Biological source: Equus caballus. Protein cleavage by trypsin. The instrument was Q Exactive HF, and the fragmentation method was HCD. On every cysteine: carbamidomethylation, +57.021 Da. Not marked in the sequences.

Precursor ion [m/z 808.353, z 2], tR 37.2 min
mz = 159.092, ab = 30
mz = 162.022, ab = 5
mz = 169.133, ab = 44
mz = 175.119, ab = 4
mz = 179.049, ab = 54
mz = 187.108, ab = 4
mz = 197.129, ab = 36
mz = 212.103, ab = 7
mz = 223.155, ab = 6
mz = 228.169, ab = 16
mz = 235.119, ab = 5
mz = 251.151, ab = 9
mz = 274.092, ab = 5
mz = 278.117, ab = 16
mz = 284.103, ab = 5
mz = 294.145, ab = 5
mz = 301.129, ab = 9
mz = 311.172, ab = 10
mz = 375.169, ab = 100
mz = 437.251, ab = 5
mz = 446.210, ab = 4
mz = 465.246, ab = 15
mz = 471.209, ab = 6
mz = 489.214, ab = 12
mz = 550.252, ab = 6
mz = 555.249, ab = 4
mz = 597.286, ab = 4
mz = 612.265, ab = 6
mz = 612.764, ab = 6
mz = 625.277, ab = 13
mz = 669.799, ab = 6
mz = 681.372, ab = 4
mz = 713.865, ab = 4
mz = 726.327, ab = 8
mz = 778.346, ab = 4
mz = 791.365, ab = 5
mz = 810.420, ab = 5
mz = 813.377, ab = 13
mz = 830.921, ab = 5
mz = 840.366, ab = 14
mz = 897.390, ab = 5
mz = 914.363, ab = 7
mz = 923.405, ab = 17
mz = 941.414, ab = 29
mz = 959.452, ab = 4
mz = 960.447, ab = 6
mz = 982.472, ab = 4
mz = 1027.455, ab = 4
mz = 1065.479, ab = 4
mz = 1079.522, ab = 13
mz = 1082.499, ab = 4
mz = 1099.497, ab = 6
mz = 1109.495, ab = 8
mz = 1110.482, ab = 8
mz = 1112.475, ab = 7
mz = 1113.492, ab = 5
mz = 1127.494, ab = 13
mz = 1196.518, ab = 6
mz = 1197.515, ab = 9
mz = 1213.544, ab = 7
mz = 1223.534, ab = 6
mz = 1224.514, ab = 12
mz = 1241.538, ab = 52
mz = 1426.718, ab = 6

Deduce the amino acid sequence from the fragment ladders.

Neutral mass 1614.691 Da (precursor m/z 808.353, 2+).

y ions, from the C-terminus, starting at water plus a proton (19.018):
y1 179.049: +160.031 = C(+57.02)
y2 278.117: +99.068 = V
y3 375.169: +97.052 = P
y4 489.214: +114.045 = N
Delta (MH+ - last y): 1126.48 = an unread stretch

Here is the b series, read from the N-terminus and starting from a proton (1.007):
b(n) 465.246: +464.239 = an unread stretch
b(n) 625.277: +160.031 = C(+57.02)
b(n) 726.327: +101.050 = T
b(n) 840.366: +114.039 = N
b(n) 941.414: +101.048 = T
b(n) 1127.494: +186.080 = W
b(n) 1241.538: +114.044 = N
Last b ion to whole peptide (MH+, less water): 356.15 = an unread stretch

These steps get as far as [gap 464.239]CTNTWNPVC, leaving the gaps open.

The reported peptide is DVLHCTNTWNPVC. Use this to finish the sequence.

464.239: DVLH, 464.238 by calculation
Whole peptide: calculated 1614.692 Da, measured 1614.691.

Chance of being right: 0.99
Marked peaks: immonium W = 159.092; internal-PV-CO = 169.133; y1 = 179.049; a2 = 187.108; internal-PV = 197.129; internal-NP = 212.103; internal-LH-CO = 223.155; internal-LH = 251.151; y2 = 278.117; internal-WN = 301.129; internal-NPV = 311.172; y3 = 375.169; a4 = 437.251; b4 = 465.246; b8^2 = 471.209; y4 = 489.214; b9-H2O^2 = 555.249; a5 = 597.286; b10-H2O^2 = 612.265; b10-NH3^2 = 612.764; b5 = 625.277; b11^2 = 669.799; b6 = 726.327; b7 = 840.366; b8-H2O = 923.405; b8 = 941.414; a9 = 1099.497; b9 = 1127.494; a10 = 1213.544; b10-H2O = 1223.534; b10-NH3 = 1224.514; b10 = 1241.538